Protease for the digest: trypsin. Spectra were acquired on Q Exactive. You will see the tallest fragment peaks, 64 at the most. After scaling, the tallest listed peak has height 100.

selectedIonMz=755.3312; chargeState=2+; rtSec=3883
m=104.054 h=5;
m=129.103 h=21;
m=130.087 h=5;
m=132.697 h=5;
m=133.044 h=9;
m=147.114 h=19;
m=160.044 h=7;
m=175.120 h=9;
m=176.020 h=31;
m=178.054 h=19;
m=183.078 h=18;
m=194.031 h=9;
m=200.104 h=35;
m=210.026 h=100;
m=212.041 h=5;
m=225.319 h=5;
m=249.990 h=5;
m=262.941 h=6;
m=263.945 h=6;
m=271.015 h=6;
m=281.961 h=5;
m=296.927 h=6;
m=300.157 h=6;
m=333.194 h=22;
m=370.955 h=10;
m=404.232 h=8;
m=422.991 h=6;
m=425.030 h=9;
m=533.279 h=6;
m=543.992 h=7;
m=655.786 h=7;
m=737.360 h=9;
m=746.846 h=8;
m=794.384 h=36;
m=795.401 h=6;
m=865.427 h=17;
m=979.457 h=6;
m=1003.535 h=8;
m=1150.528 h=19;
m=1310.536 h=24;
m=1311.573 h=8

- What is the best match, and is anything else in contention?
  AQC(cam)GNNAGGFEAWK (almost certain)

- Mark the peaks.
  794.38 is y7, 200.10 is b2, 333.19 is y2, 129.10 is y1-H2O, 147.11 is y1, 1150.53 is y11, 183.08 is b2-NH3, 865.43 is y8, 737.36 is y6, 133.04 is imm C(cam), 404.23 is y3, 655.79 is y12++, 979.46 is y9, 533.28 is y4, 130.09 is y1-NH3

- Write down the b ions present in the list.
  b2.